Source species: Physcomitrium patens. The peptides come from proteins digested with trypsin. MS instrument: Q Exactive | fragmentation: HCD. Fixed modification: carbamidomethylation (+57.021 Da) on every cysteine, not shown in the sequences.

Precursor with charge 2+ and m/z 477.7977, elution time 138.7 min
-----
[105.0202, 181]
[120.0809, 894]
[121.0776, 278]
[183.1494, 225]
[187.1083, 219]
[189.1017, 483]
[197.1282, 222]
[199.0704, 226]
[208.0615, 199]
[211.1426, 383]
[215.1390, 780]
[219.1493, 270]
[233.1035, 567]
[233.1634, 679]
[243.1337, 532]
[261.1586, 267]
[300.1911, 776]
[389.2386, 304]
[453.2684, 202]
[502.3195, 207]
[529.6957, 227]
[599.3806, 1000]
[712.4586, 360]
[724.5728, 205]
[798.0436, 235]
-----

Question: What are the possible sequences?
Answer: EIIPLLEK
Reliability: 95%

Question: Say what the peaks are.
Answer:
internal IP-CO: 183.1494
internal IP: 211.1426
a2: 215.1390
b2: 243.1337
y5++: 300.1911
y3: 389.2386
b4: 453.2684
y4: 502.3195
y5: 599.3806
y6: 712.4586